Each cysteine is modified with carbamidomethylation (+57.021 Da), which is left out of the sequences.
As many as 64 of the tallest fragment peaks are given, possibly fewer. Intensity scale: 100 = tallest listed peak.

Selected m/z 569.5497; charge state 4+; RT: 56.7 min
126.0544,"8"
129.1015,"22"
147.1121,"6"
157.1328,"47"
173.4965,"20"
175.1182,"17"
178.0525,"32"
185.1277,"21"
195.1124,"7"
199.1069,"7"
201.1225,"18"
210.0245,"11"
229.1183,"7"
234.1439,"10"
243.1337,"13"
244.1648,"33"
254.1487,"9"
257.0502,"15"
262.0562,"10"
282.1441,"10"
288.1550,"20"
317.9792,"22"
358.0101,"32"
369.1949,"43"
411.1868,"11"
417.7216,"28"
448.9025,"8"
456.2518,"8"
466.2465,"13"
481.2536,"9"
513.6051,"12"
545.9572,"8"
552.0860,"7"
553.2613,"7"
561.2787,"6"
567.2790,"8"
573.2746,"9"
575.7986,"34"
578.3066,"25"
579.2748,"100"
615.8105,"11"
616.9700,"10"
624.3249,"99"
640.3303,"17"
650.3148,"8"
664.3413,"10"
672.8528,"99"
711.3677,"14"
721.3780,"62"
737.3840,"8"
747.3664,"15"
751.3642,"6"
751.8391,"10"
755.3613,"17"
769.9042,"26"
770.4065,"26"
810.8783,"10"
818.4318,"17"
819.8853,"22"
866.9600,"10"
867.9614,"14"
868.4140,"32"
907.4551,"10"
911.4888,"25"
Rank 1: ALDDKPPPPPPPVGNRPSMHR
How sure: good
Chemical formula: C100H159N31O28S | Calculated monoisotopic mass: 2274.1692 Da | Precursor mass error: +0.2 ppm | Bond coverage: 9 of 20 | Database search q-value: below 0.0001 | Source protein: WAS/WASL-interacting protein family member 1 (Wipf1, Q8K1I7) | Organism: Mus musculus | Neutral mass: 2274.170 Da
Fragment assignments:
126.0544,"8" [?]
129.1015,"22" [?]
147.1121,"6" [?]
157.1328,"47" [a2]
173.4965,"20" [?]
175.1182,"17" [y1]
178.0525,"32" [?]
185.1277,"21" [b2]
195.1124,"7" [int PP]
199.1069,"7" [?]
201.1225,"18" [int LD-CO]
210.0245,"11" [?]
229.1183,"7" [int LD]
234.1439,"10" [?]
243.1337,"13" [?]
244.1648,"33" [?]
254.1487,"9" [int PVG]
257.0502,"15" [?]
262.0562,"10" [?]
282.1441,"10" [b3-H2O]
288.1550,"20" [?]
317.9792,"22" [?]
358.0101,"32" [?]
369.1949,"43" [b7++]
411.1868,"11" [?]
417.7216,"28" [b8++]
448.9025,"8" [y12+++]
456.2518,"8" [?]
466.2465,"13" [b9++]
481.2536,"9" [y13+++]
513.6051,"12" [y14+++]
545.9572,"8" [y15+++]
552.0860,"7" [?]
553.2613,"7" [?]
561.2787,"6" [?]
567.2790,"8" [?]
573.2746,"9" [?]
575.7986,"34" [y10++]
578.3066,"25" [y16+++]
579.2748,"100" [?]
615.8105,"11" [y11-NH3++]
616.9700,"10" [?]
624.3249,"99" [y11++]
640.3303,"17" [b6]
650.3148,"8" [?]
664.3413,"10" [y12-NH3++]
672.8528,"99" [y12++]
711.3677,"14" [?]
721.3780,"62" [y13++]
737.3840,"8" [b7]
747.3664,"15" [?]
751.3642,"6" [?]
751.8391,"10" [?]
755.3613,"17" [?]
769.9042,"26" [y14++]
770.4065,"26" [y14++ isotope]
810.8783,"10" [?]
818.4318,"17" [y15++]
819.8853,"22" [?]
866.9600,"10" [y16++]
867.9614,"14" [?]
868.4140,"32" [?]
907.4551,"10" [?]
911.4888,"25" [?]

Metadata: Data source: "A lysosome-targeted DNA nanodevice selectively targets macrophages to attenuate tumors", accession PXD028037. Source organism: Mus musculus. The study asks why tumor-associated macrophages cross-present antigens poorly, linking this to hyperactive lysosomal cysteine protease activity, and tests a lysosome-targeted DNA nanodevice (E64-DNA) that inhibits these proteases in mouse tumor models. Proteomics compared whole-cell lysates of M1 and M2 bone marrow-derived macrophages and sorted M1-like and M2-like tumor-associated macrophages. Protein digestion was performed with trypsin. Instrument and fragmentation method: Orbitrap Fusion Lumos, HCD.